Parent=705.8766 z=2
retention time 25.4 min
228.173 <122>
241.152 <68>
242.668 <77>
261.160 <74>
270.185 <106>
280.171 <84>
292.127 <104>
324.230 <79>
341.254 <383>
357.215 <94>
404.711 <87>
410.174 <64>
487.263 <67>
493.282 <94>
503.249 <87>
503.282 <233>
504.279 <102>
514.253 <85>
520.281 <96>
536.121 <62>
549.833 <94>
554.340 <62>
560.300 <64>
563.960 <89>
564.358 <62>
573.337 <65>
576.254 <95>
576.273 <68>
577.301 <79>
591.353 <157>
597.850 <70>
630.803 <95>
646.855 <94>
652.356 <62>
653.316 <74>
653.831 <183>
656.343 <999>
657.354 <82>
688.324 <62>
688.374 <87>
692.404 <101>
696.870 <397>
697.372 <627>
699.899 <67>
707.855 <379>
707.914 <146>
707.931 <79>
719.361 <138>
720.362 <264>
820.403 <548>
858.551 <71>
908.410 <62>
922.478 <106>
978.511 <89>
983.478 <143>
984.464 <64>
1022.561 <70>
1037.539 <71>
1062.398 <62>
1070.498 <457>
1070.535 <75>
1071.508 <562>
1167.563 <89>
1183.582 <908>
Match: VKISYTSELENK - firm
Modified residues: none
Elemental formula: C62H103N15O22
Precursor error: -1.1 ppm
Explained intensity: 58%
From protein: Mucin 13, cell surface associated (MUC13, E1BAQ3)
Residues: 12-23
Precursor neutral mass: 1409.739 Da
Residues the ladder does not order: S7-E8, L9-E10, N11-K12
Annotated peaks:
228.173 <122> (b(2))
241.152 <68> (n/a)
242.668 <77> (n/a)
261.160 <74> (y(2))
270.185 <106> (n/a)
280.171 <84> (n/a)
292.127 <104> (n/a)
324.230 <79> (b(3)-NH3)
341.254 <383> (b(3))
357.215 <94> (n/a)
404.711 <87> (n/a)
410.174 <64> (n/a)
487.263 <67> (n/a)
493.282 <94> (n/a)
503.249 <87> (n/a)
503.282 <233> (y(4))
504.279 <102> (n/a)
514.253 <85> (n/a)
520.281 <96> (n/a)
536.121 <62> (n/a)
549.833 <94> (n/a)
554.340 <62> (n/a)
560.300 <64> (n/a)
563.960 <89> (n/a)
564.358 <62> (n/a)
573.337 <65> (b(5)-H2O)
576.254 <95> (n/a)
576.273 <68> (n/a)
577.301 <79> (n/a)
591.353 <157> (b(5))
597.850 <70> (n/a)
630.803 <95> (n/a)
646.855 <94> (n/a)
652.356 <62> (n/a)
653.316 <74> (n/a)
653.831 <183> (n/a)
656.343 <999> (y(11)++)
657.354 <82> (n/a)
688.324 <62> (n/a)
688.374 <87> (n/a)
692.404 <101> (b(6))
696.870 <397> (p-H2O++)
697.372 <627> (p-NH3++)
699.899 <67> (n/a)
707.855 <379> (n/a)
707.914 <146> (n/a)
707.931 <79> (n/a)
719.361 <138> (y(6))
720.362 <264> (n/a)
820.403 <548> (y(7))
858.551 <71> (n/a)
908.410 <62> (n/a)
922.478 <106> (n/a)
978.511 <89> (n/a)
983.478 <143> (y(8))
984.464 <64> (n/a)
1022.561 <70> (n/a)
1037.539 <71> (n/a)
1062.398 <62> (n/a)
1070.498 <457> (y(9))
1070.535 <75> (n/a)
1071.508 <562> (y(9) 13C)
1167.563 <89> (n/a)
1183.582 <908> (y(10))

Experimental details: Sample from Bos taurus. Conditions of this sample: material: feces; setting: rewilded free-ranging herd, forest and coastal foraging; extract: microbial cell protein, in-gel tryptic digest. The protease here was trypsin. Spectra from timsTOF Pro.